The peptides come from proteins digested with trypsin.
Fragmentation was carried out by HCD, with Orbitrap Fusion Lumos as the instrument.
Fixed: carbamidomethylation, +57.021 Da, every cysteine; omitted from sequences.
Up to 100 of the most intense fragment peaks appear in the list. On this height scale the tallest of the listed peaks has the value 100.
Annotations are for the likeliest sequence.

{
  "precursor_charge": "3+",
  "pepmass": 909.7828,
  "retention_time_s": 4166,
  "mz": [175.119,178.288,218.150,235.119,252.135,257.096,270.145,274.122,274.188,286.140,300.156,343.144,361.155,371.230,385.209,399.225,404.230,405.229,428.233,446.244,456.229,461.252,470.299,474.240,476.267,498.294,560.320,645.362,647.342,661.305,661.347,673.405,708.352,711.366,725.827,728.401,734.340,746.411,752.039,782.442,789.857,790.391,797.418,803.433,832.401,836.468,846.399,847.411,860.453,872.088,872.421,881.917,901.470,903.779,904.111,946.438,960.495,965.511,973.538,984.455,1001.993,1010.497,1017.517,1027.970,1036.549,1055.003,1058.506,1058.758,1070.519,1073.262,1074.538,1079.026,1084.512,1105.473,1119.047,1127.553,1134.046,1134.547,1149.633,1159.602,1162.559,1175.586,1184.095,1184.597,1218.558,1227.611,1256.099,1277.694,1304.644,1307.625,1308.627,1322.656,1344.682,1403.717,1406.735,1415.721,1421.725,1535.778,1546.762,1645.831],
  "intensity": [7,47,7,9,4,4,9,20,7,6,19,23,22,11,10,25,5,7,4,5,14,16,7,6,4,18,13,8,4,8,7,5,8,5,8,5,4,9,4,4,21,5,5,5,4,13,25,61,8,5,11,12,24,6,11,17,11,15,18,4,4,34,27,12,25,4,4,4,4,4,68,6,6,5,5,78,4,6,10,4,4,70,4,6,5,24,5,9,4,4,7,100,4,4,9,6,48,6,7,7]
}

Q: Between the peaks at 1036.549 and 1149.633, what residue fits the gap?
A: The residue matching the gap of 113.084 is leucine or isoleucine (L/I), residue mass 113.084.

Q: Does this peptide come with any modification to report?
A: No, none.

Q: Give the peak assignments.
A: y2 218.150, y3 404.230, y4 461.252, y5 560.320, y6 673.405, y7 836.468, y8 965.511, y9 1036.549, y10 1149.633, y11 1277.694, y12 1406.735, y13 1535.778, y17^2 1010.497, y18^2 1079.026, y19^2 1127.553, y20^2 1184.095, y21^2 1227.611, y22^2 1307.625, y22^3 872.088, b2 274.122, b3 361.155, b4 474.240, b6 708.352, b11^2 661.305, b12^2 725.827, b13^2 789.857, b14^2 846.399, b15^2 881.917, b16^2 946.438, b17^2 1027.970, b18^2 1084.512, b19^2 1134.046, b20^2 1162.559, y17-NH3^2 1001.993, y18-NH3^2 1070.519, y19-NH3^2 1119.047, y20-NH3^2 1175.586, b3-H2O 343.144, b4-H2O 456.229, a4 446.244, prec-H2O^3 903.779, prec-NH3^3 904.111, int. PH 235.119, y22^3 isotope 872.421, b19^2 isotope 1134.547, y20^2 isotope 1184.597

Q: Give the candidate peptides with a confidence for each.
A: ICSIPHPSYHEEQLAEYIVGWAK (prob. 0.99)